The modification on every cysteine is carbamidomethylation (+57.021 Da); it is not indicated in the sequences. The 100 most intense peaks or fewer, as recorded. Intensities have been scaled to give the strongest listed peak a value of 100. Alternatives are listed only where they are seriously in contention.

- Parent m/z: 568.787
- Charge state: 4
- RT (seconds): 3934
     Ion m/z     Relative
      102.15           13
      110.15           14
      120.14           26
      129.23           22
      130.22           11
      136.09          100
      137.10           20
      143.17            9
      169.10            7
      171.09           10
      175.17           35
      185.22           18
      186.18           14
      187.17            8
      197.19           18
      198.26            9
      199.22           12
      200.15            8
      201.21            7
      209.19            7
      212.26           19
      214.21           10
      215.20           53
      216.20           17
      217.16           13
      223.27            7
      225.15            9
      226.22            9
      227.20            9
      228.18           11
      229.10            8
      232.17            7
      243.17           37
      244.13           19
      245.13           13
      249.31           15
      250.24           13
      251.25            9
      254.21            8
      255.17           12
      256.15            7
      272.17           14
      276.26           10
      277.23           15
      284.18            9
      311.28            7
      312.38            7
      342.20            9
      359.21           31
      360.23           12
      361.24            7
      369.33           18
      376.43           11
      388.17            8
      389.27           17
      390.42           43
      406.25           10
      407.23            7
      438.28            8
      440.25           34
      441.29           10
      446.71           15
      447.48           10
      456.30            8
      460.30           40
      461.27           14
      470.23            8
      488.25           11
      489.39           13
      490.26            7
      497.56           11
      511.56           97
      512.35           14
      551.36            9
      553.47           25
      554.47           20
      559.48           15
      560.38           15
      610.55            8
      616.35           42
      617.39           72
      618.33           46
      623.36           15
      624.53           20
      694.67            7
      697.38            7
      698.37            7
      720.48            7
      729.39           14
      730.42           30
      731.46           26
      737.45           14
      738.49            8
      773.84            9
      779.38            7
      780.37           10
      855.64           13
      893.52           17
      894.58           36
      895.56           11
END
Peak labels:
mz,ion
175.17,y1 +R
272.17,y2 +P
359.21,y3 +S
460.30,y4 +T
623.36,y5 +Y
737.45,y6 +N
779.38,b6
390.42,b6++
511.56,b8++ +IE
440.25,b11+++ +LIA
254.21,y2-H2O
228.18,a2
110.15,imm. H
136.09,imm. Y
461.27,y4 isotope
738.49,y6 isotope
Putative peptide: VRQEEHIELIASENYTSPR with an M+1 precursor
Confidence: 55%
Not ruled out: VRQ(+0.98)EEHIELIASENYTSPR - 25%
Precursor neutral mass: 2271.119 Da (M+1 peak)

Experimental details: In terms of species, the sample is from Salmonella phage SPN3US. The sample: material: cells; medium: M9CA medium with glucose. Proteolytic enzyme: trypsin. MS used: Orbitrap Fusion Lumos. Low-resolution MS/MS; allow 0.5 m/z on fragment masses.